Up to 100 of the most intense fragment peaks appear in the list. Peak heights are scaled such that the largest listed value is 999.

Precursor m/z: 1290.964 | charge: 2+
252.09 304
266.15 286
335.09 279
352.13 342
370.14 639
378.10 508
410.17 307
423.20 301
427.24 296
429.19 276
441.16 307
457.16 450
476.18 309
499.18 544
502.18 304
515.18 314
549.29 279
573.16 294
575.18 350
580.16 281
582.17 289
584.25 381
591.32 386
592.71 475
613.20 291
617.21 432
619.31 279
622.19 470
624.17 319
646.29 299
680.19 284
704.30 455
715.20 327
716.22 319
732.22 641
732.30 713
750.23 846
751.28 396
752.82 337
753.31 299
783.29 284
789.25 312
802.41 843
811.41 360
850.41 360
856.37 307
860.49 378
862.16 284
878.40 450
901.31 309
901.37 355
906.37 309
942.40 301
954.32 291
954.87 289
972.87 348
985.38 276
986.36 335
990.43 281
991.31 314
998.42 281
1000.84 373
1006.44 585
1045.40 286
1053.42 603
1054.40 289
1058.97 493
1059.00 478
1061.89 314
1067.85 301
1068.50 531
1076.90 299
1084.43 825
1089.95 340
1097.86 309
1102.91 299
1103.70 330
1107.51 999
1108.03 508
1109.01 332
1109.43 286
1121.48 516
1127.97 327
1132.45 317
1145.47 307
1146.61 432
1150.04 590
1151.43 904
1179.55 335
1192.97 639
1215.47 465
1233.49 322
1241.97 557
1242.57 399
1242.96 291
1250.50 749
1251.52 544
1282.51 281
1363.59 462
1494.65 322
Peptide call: DLGHPVEEEDELES(ph)GDQEDEDD, 90%
PTMs: phosphorylation on S14
Chemical formula: C99H146N25O54P
Calculated monoisotopic mass: 2579.9185 Da
Backbone bonds with an ion: 8 of 21
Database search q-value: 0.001
Protein match: General vesicular transport factor p115 (USO1, O60763)
Location: 929-950
Protein's organism: Homo sapiens
Observed mass: 2579.913 Da
Cleavage: one end was not made by the enzyme
Order not shown by the fragments: D1-H4, P5-V6, E13-D16, E18-D22
Fragment matches: {"b4": 423.20, "a6": 591.32, "b6": 619.31, "y5": 622.19, "y6-H2O": 732.22, "y6": 750.23, "y9-H3PO4": 991.31, "b9": 1006.44, "b19-H3PO4^2+": 1053.42, "b10": 1121.48, "parent-H3PO4^2+": 1241.97, "b11": 1250.50, "b12": 1363.59}

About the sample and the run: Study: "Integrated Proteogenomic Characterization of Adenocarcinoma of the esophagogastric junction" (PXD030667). Derived from Homo sapiens. Proteolysis was carried out with trypsin. Measurements were performed with autoflex as the instrument.